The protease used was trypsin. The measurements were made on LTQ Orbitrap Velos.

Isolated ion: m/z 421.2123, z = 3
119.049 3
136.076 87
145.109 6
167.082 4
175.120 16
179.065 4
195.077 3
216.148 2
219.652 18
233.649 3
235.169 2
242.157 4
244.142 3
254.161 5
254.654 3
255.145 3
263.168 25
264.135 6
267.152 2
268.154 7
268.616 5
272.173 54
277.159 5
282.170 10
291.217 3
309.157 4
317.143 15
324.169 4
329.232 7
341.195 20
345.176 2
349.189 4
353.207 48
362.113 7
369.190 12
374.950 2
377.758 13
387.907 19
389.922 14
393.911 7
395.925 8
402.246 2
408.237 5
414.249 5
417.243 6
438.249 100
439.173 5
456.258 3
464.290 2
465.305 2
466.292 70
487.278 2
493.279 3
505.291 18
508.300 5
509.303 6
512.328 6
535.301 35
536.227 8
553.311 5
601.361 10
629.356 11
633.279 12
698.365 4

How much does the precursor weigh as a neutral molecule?
(m/z − 1.00728) × 3 = 1260.615 Da.

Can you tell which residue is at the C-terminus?
R (arginine).

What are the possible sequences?
[iTRAQ4plex]-HALYPPS[Phospho]PR, 0.99

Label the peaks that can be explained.
Y immonium = 136.08, intact tag = 145.11, y1 = 175.12, b3^2+ = 233.65, y2-H2O = 254.16, y2-NH3 = 255.15, y5-H3PO4^2+ = 268.15, y4^2+ = 268.62, y2 = 272.17, internal-LY = 277.16, b1 = 282.17, y5^2+ = 317.14, y3-H3PO4 = 341.20, b2 = 353.21, internal-PPS[Phospho] = 362.11, y4-H3PO4 = 438.25, y3 = 439.17, b3 = 466.29, y5-H3PO4 = 535.30, y4 = 536.23, a4 = 601.36, b4 = 629.36, y5 = 633.28, y6-H3PO4 = 698.37

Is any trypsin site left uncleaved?
Missed cleavages: none.

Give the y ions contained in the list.
y1, y2, y3, y4 and y5.

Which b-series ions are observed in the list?
b1, b2, b3 and b4.

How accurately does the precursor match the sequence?
The error is +1.0 ppm relative to the theoretical m/z of 421.2119.